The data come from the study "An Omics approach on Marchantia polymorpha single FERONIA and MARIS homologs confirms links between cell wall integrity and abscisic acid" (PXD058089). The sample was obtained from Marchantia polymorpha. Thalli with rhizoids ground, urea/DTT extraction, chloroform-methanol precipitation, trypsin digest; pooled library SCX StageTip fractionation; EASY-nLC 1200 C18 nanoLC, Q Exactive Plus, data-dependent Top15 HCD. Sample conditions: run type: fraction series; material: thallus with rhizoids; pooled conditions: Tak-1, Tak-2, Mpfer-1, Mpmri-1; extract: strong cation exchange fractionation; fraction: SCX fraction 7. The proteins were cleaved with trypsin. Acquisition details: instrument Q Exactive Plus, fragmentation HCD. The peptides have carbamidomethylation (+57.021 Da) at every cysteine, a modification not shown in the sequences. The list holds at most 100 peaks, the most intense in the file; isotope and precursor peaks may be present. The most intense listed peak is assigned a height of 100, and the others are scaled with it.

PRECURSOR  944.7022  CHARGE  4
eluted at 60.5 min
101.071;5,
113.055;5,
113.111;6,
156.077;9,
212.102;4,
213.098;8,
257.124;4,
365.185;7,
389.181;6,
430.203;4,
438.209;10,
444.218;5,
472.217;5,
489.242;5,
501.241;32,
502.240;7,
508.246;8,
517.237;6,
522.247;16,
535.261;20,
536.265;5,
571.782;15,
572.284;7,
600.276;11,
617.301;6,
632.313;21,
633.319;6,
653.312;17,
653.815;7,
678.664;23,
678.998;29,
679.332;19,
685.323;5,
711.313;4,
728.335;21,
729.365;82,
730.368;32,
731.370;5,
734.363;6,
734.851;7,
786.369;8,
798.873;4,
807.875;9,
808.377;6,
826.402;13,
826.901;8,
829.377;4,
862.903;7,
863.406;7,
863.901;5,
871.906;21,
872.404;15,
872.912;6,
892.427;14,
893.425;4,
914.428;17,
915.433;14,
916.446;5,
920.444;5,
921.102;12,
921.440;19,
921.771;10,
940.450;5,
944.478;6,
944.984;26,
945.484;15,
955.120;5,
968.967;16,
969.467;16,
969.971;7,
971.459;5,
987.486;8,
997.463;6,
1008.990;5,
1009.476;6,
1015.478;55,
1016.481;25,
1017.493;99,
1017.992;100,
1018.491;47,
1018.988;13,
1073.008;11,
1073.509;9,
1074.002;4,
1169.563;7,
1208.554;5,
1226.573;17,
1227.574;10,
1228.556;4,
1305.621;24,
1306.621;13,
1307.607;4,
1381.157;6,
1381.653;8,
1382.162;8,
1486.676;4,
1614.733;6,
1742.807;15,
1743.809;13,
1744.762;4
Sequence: DRGTAPSTQTPGGPYQQPPSTPSPGGHQVYPPPPQGH
Posterior probability: 0.99
Modified residues: none | Elemental formula: C165H243N49O54 | Precursor error: +0.6 ppm | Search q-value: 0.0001 | From protein: GRAM domain-containing protein (AXG93_392s1190, A0A176WSL9) | Residues: 295-331 | Taxon: Marchantia polymorpha | Observed mass: 3774.780 Da
Annotation: 1017.992 y20++ M+1, 1017.493 y20++, 729.365 y7, 1015.478 b10, 1018.491 y20++ M+2, 501.241 b5, 730.368 y7 M+1, 678.998 y20+++ M+1, 1016.481 b10 M+1, 1305.621 b14-H2O, 678.664 y20+++, 632.313 y6, 871.906 b17++, 535.261 y5, 679.332 y20+++ M+2, 921.440 y27+++ M+1, 1226.573 b13, 914.428 b9, 653.312 b14-H2O++, 969.467 b19++ M+1, 968.967 b19++, 1742.807 b17, 872.404 b17++ M+1, 915.433 b9 M+1, 892.427 y8, 1743.809 b17 M+1, 826.402 y16++, 1018.988 y20++ M+3, 1306.621 b14-H2O M+1, 921.102 y27+++, 600.276 int PGGPYQ, 1073.008 y21-NH3++, 921.771 y27+++ M+2, 1227.574 b13 M+1, 438.209 y4, 1073.509 y21-NH3++ M+1, 807.875 b16++, 156.077 y1, 786.369 b8, 508.246 b10++, 1381.653 y27++ M+1, 987.486 a10, 826.901 y16++ M+1, 213.098 y2, 1382.162 y27++ M+2, 862.903 b17-H2O++, 653.815 b14-H2O++ M+1, 863.406 b17-H2O++ M+1, 365.185 y7++, 502.240 b5 M+1, 734.851 b15-H2O++, 969.971 b19++ M+2, 1169.563 b12, 997.463 y29+++, 517.237 int PYQQ, 808.377 b16++ M+1, 734.363 y14++, 1614.733 b16, 1381.157 y27++, 633.319 y6 M+1, 872.912 b17++ M+2, 389.181 int PYQ, 1008.990 y20-NH3++, 536.265 y5 M+1, 863.901 b17-H2O++ M+2, 940.450 precursor-NH3++++, 1208.554 b13-H2O, 731.370 y7 M+2, 101.071 immonium Q, 472.217 int PGGPY, 685.323 b7, 893.425 y8 M+1, 1074.002 y21-NH3++ M+2, 430.203 b4, 212.102 int PGG, 257.124 int QQ, 798.873 b16-H2O++, 1486.676 b15